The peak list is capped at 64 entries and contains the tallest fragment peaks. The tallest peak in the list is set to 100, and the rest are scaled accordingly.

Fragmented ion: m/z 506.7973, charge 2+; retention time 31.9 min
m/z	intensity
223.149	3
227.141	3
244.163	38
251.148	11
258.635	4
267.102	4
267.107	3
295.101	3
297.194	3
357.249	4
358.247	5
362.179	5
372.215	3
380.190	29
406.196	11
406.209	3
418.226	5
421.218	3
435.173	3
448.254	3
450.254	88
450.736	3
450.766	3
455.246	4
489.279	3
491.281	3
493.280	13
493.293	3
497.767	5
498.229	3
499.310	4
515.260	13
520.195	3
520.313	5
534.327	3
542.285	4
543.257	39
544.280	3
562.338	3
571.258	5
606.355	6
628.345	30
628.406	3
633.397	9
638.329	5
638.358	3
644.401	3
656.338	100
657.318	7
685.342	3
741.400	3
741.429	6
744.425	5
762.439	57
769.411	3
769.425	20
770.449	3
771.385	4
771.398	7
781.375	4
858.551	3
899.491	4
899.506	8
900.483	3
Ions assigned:
244.163: y2
357.249: y3
520.313: y4
633.397: y5
762.439: y6
251.148: b2
380.190: b3
493.280: b4
656.338: b5
769.425: b6
227.141: y2-17
744.425: y6-18
362.179: b3-18
638.329: b5-18
628.345: a5
741.429: a6
406.196: int(ELY)
Proposed peptide: HLELYLPK
Estimated probability: 0.65
Alternative assignments: HLLEYLPK (0.10)

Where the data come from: Taxonomy: Candidatus Lokiarchaeum ossiferum. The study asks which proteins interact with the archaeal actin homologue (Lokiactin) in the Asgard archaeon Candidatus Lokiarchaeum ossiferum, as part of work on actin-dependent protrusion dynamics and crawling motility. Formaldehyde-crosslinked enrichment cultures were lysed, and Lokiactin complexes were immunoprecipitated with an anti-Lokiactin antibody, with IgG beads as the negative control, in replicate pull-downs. Mild formaldehyde crosslinking, detergent lysis, anti-Lokiactin or IgG magnetic-bead IP; on-bead LysC/trypsin digestion, C18 StageTips; nanoLC (Aurora C18, 60 min gradient) on timsTOF HT in DDA-PASEF mode; FragPipe label-free quantification. Sample conditions: material: formaldehyde-crosslinked cell lysate; treatment: IgG beads (control); extract: immunoprecipitation, on-bead digest. The enzyme used for digestion was trypsin. The instrument was timsTOF HT.